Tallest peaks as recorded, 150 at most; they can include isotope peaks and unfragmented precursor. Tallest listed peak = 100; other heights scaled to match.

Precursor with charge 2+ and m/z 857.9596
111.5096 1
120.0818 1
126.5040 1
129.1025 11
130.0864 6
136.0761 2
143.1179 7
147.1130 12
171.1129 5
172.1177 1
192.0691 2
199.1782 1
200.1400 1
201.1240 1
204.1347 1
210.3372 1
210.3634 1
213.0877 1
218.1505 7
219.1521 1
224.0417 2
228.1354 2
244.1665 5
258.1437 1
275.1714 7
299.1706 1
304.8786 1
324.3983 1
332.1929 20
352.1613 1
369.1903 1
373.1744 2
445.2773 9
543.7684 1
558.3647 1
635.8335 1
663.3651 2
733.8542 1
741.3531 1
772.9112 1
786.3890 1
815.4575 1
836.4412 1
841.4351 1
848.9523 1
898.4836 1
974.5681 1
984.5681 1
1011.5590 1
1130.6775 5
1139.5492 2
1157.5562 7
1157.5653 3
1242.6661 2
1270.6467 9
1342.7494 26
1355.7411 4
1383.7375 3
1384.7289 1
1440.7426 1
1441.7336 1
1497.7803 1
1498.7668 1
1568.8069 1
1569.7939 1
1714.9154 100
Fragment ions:
- 1714.9154: p
- 1342.7494: y13
- 332.1929: y4
- 147.1130: y1
- 129.1025: y1-H2O
- 445.2773: y5
- 1270.6467: b12
- 143.1179: a2
- 275.1714: y3
- 1157.5562: b11
- 218.1505: y2
- 130.0864: y1-NH3
- 171.1129: b2
- 1130.6775: y11
- 1355.7411: a13
- 1383.7375: b13
- 1139.5492: b11-H2O
- 663.3651: y13-NH3 2+
- 228.1354: internal IGG
- 373.1744: b4
- 558.3647: y6
- 1440.7426: b14
- 1384.7289: b13 isotope
- 1568.8069: b16
- 974.5681: y10
- 741.3531: b7
- 200.1400: y2-H2O
- 772.9112: y15 2+
- 1497.7803: b15
- 258.1437: b3
- 543.7684: b10 2+
- 369.1903: internal PDR
- 172.1177: b2 isotope
- 848.9523: p-H2O 2+
- 1441.7336: b14 isotope
- 213.0877: internal N(deam)P
- 299.1706: internal IGGA
- 201.1240: y2-NH3
- 120.0818: imm. F
- 635.8335: b12 2+
- 219.1521: y2 isotope
Top candidate: AVSN(deam)PDRPFTAIIGGAK
Conf.: near certain, 98%
Elemental formula: C76H123N21O24 | Theoretical neutral mass: 1713.9050 Da | Precursor error: -0.2 ppm | Backbone bonds with an ion: 12 of 16 | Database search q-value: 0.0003 | Observed mass: 1713.905 Da

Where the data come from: The biological material was derived from Bacillus subtilis subsp. subtilis str. 168. Experimental condition: strain: 168. Proteins were proteolysed with trypsin. The experiment used Q Exactive as its mass spectrometer.